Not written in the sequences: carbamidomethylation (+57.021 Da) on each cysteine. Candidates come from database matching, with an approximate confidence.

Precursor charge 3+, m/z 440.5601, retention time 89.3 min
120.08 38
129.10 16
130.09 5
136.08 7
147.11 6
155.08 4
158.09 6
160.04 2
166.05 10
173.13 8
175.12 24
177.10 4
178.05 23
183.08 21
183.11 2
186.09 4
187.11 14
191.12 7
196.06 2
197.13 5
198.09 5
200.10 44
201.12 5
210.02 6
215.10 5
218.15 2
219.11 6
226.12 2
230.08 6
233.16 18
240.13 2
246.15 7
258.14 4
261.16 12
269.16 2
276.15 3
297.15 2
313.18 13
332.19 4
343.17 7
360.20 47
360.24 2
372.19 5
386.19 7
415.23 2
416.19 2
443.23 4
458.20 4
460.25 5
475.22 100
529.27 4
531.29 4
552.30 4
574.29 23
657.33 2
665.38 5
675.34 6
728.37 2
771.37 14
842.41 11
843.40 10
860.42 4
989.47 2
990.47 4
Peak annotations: 120.08 immonium F, 158.09 y(1)-17, 173.13 TV-28 internal, 175.12 y(1), 183.08 b(2)-17, 183.11 TV-18 internal, 186.09 AN internal, 187.11 VD-28 internal, 191.12 FA-28 internal, 200.10 b(2), 201.12 TV internal, 215.10 VD internal, 219.11 FA internal, 230.08 DN internal, 233.16 IF-28 internal, 246.15 y(2), 261.16 IF internal, 313.18 b(3), 332.19 IFA internal, 343.17 y(3)-17, 360.20 y(3), 386.19 y(7)-18^2, 443.23 b(4)-17, 458.20 y(4)-17, 460.25 b(4), 475.22 y(4), 531.29 b(5), 574.29 y(5), 657.33 y(6)-18, 675.34 y(6), 728.37 b(7)-18, 771.37 y(7)-18, 842.41 y(8)-18, 843.40 y(8)-17, 860.42 y(8), 989.47 y(9)-18, 990.47 y(9)-17
Rank 1: AQIFANTVDNAR 0.99
Backbone bonds with an ion: 10 of 11 | Protein match: Keratin, type I cytoskeletal 18 (KRT18, P05783) | Position in protein: 138-149 | Protein's organism: Homo sapiens | Neutral mass: 1318.658 Da | Order not fixed by the main ion series: A1-Q2

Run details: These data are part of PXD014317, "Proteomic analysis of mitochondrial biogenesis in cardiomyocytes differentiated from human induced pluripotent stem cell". Organisms in this study: Homo sapiens and Mus musculus. Recorded for this sample: material: iPSC-derived cardiomyocytes; time: day 40 of differentiation; extract: mitochondria-enriched protein extract. The protease here was trypsin. The measurements were made on Q Exactive.